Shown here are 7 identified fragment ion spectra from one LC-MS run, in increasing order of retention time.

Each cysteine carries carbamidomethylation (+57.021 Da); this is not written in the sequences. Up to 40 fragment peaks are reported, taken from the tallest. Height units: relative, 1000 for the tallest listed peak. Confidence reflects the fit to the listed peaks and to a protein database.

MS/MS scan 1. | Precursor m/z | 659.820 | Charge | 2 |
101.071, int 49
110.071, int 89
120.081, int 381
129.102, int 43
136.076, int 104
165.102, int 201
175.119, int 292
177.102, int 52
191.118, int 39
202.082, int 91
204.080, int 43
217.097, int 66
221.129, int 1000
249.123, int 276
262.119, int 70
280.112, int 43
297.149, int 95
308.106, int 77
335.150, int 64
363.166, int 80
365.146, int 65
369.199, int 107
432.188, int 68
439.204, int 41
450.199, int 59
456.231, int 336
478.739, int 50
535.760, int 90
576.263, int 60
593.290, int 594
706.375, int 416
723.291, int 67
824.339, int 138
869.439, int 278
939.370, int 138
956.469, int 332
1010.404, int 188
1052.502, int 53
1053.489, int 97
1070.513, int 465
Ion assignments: 175.119: y1 +R; 369.199: y3 +GH; 456.231: y4 +S; 593.290: y5 +H; 297.149: y5 2+; 706.375: y6 +L; 869.439: y7 +Y; 956.469: y8 +S; 478.739: y8 2+; 1070.513: y9 +N; 535.760: y9 2+; 249.123: b2 +TF; 363.166: b3 +N; 450.199: b4 +S; 439.204: y4-NH3; 576.263: y5-NH3; 1052.502: y9-H2O; 1053.489: y9-NH3; 432.188: b4-H2O; 221.129: a2; 202.082: int. NS; 262.119: int. FN; 365.146: int. NSY; 110.071: imm. H; 120.081: imm. F; 136.076: imm. Y
Best candidate: TFNSYLHSGHR
How sure: 0.99
Calculated monoisotopic mass: 1317.6214 Da | Cleavages seen: 8 of 10 | Measured neutral mass: 1317.625 Da

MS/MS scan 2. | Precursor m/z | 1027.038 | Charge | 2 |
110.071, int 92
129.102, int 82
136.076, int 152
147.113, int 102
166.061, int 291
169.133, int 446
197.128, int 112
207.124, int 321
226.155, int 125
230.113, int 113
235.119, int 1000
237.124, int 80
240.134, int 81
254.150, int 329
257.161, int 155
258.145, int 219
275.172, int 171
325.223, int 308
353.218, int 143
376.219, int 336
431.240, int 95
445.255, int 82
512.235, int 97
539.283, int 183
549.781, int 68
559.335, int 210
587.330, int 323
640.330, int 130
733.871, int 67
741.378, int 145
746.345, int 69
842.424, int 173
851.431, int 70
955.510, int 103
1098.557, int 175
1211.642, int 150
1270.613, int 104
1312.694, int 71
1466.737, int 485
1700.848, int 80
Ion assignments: 147.113: y1 +K; 275.172: y2 +Q; 376.219: y3 +T; 539.283: y4 +Y; 640.330: y5 +T; 741.378: y6 +T; 842.424: y7 +T; 955.510: y8 +L; 1270.613: y11 +AED; 1466.737: y13 +PV; 733.871: y13 2+; 1700.848: y15 +PH; 254.150: b3 +VGP; 353.218: b4 +V; 587.330: b6 +PH; 1098.557: b11; 549.781: b11 2+; 1211.642: b12 +L; 1312.694: b13 +T; 257.161: y2-H2O; 258.145: y2-NH3; 129.102: a2; 226.155: a3; 325.223: a4; 559.335: a6; 169.133: int. PV-CO; 197.128: int. PV; 207.124: int. PH-CO; 230.113: int. TQ; 235.119: int. PH; 431.240: int. PVPH; 512.235: int. PVAED; 110.071: imm. H; 136.076: imm. Y
Best candidate: VGPVPHPVAEDLTTTYTQK
How sure: 0.99
Calculated monoisotopic mass: 2052.0528 Da | Cleavages seen: 12 of 18 | Measured neutral mass: 2052.061 Da

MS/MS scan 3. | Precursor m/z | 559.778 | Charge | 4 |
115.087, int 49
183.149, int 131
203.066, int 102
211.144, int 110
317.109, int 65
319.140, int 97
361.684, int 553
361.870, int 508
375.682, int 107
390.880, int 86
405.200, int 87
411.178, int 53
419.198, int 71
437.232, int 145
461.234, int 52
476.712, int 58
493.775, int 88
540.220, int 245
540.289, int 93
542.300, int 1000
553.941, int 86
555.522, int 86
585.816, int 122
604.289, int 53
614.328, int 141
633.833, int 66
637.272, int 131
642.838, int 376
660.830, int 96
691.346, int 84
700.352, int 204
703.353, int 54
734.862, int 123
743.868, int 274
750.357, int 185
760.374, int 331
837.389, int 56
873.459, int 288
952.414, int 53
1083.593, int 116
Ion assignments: 540.289: y4; 703.353: y5 +Y; 760.374: y6 +G; 873.459: y7 +L; 437.232: y7 2+; 493.775: y8 2+ +I; 1083.593: y9 +P; 542.300: y9 2+; 361.870: y9 3+; 585.816: y10 2+ +S; 390.880: y10 3+; 614.328: y11 2+ +G; 642.838: y12 2+ +G; 700.352: y13 2+ +D; 743.868: y14 2+ +S; 411.178: b3 +SWH; 540.220: b4 +E; 637.272: b5 +P; 319.140: b5 2+; 750.357: b6 +L; 375.682: b6 2+; 837.389: b7 +S; 419.198: b7 2+; 952.414: b8 +D; 476.712: b8 2+; 633.833: y12-H2O 2+; 691.346: y13-H2O 2+; 734.862: y14-H2O 2+; 555.522: precursor-NH3 4+; 183.149: int. PL-CO; 203.066: int. SD; 211.144: int. PL; 317.109: int. SDGG
Best candidate: SWHEPLSDGGSPILGYHVER
How sure: 0.99
Calculated monoisotopic mass: 2235.0709 Da | Cleavages seen: 14 of 19 | Measured neutral mass: 2235.083 Da

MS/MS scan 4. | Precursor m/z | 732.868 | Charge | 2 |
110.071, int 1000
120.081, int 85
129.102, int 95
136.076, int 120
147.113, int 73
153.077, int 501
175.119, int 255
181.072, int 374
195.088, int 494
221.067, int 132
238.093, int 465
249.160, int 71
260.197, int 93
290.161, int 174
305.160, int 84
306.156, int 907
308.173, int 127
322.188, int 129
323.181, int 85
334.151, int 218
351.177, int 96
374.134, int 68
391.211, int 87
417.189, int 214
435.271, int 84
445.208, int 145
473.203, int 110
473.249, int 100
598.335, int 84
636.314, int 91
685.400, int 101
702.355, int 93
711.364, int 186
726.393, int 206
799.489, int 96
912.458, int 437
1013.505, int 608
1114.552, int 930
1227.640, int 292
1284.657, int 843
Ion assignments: 175.119: y1 +R; 322.188: y2 +F; 435.271: y3 +I; 598.335: y4 +Y; 726.393: y5 +Q; 912.458: y7 +GE; 1013.505: y8 +T; 1114.552: y9 +T; 1227.640: y10 +L; 1284.657: y11 +G; 181.072: b1 +[+43.0058]-H; 238.093: b2 +G; 351.177: b3 +L; 305.160: y2-NH3; 153.077: a1; 323.181: a3; 110.071: imm. H; 120.081: imm. F; 136.076: imm. Y
Best candidate: [+43.0058]-HGLTTGEQYIFR
How sure: 0.99
Calculated monoisotopic mass: 1463.7157 Da | Cleavages seen: 10 of 11 | Measured neutral mass: 1463.721 Da

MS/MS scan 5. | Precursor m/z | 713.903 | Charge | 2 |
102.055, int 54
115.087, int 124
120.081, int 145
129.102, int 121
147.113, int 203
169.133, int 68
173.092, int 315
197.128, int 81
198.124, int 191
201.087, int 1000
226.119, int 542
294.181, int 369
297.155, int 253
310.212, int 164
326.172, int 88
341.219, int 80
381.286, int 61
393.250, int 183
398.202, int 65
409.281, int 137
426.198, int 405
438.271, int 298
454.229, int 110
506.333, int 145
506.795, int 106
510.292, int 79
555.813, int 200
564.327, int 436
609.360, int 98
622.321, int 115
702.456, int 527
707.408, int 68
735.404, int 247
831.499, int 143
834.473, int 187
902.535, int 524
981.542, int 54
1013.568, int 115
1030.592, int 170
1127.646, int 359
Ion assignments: 147.113: y1 +K; 294.181: y2 +F; 393.250: y3 +V; 506.333: y4 +L; 702.456: y6 +PV; 831.499: y7 +Q[+0.9840]; 902.535: y8 +A; 1030.592: y9 +Q; 1127.646: y10 +P; 564.327: y10 2+; 201.087: b2 +AE; 129.102: y1-H2O; 1013.568: y9-NH3; 555.813: y10-NH3 2+; 173.092: a2; 169.133: int. VP-CO; 197.128: int. VP; 198.124: int. PQ-CO; 226.119: int. PQ; 297.155: int. PQA; 310.212: int. PVL; 326.172: int. EVP; 409.281: int. PVLV; 426.198: int. PQAQ[+0.9840]; 454.229: int. EVPQ; 622.321: int. PQAQ[+0.9840]PV; 102.055: imm. E; 120.081: imm. F
Best candidate: AEVPQAQ[+0.9840]PVLVFK
How sure: 0.99
Calculated monoisotopic mass: 1425.7868 Da | Cleavages seen: 10 of 12 | Measured neutral mass: 1425.791 Da

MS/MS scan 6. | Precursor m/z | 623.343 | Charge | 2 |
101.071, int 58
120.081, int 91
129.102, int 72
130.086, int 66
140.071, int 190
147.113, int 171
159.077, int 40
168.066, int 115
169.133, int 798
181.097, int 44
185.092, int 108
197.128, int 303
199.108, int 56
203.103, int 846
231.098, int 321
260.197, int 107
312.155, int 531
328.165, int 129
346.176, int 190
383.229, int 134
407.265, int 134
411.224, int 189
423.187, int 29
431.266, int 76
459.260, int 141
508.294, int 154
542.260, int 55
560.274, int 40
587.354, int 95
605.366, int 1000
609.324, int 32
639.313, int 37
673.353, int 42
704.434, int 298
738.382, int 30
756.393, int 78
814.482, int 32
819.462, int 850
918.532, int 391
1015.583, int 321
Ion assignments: 147.113: y1 +K; 260.197: y2 +L; 407.265: y3 +F; 605.366: y5 +PT; 704.434: y6 +V; 819.462: y7 +D; 918.532: y8 +V; 1015.583: y9 +P; 508.294: y9 2+; 231.098: b2 +TE; 129.102: y1-H2O; 130.086: y1-NH3; 587.354: y5-H2O; 203.103: a2; 169.133: int. PV-CO; 181.097: int. PT-H2O; 197.128: int. PV; 199.108: int. PT; 312.155: int. PVD; 328.165: int. PTF-H2O; 346.176: int. PTF; 411.224: int. PVDV; 459.260: int. PTFL; 609.324: int. PVDVPT; 120.081: imm. F
Best candidate: TEPVDVPTFLK
How sure: 0.99
Calculated monoisotopic mass: 1244.6653 Da | Cleavages seen: 8 of 10 | Measured neutral mass: 1244.671 Da

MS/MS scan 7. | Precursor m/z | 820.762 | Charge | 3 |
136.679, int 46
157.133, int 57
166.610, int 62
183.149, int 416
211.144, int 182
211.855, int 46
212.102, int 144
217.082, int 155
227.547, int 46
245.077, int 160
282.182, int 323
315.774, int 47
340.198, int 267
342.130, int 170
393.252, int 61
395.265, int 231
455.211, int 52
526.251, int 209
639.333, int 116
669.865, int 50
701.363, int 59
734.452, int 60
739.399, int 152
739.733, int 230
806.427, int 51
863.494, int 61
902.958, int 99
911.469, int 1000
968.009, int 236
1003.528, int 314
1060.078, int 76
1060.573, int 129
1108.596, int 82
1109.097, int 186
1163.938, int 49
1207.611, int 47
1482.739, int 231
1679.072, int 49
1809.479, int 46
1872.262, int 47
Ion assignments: 393.252: y3 +FVK; 734.452: y6 +LVE; 863.494: y7 +E; 1482.739: y12; 911.469: y15 2+ +PNK; 968.009: y16 2+ +I; 1003.528: y17 2+ +A; 1060.078: y18 2+ +I; 1108.596: y19 2+ +P; 739.399: y19 3+; 245.077: b2 +DE; 342.130: b3 +P; 455.211: b4 +I; 526.251: b5 +A; 639.333: b6 +I; 902.958: y15-NH3 2+; 217.082: a2; 183.149: int. PI-CO; 211.144: int. PI; 212.102: int. PN; 282.182: int. PIA; 340.198: int. PNK; 395.265: int. PIAI; 701.363: int. PNKPYT; 739.733: y19 3+ 13C; 1060.573: y18 2+ 13C; 1109.097: y19 2+ 13C
Best candidate: DEPIAIPNKPYTEEELVEFVK
How sure: 0.90
Calculated monoisotopic mass: 2459.2472 Da | Cleavages seen: 9 of 20 | Measured neutral mass: 2459.264 Da

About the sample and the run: Taxon: Homo sapiens. Sample details: clinical group: histologically normal; time: adult; material: heart; extract: basic reversed-phase peptide fractionation; method: basic reversed-phase fractionation, LTQ Orbitrap Velos; fraction: 09. Fragmentation method: HCD.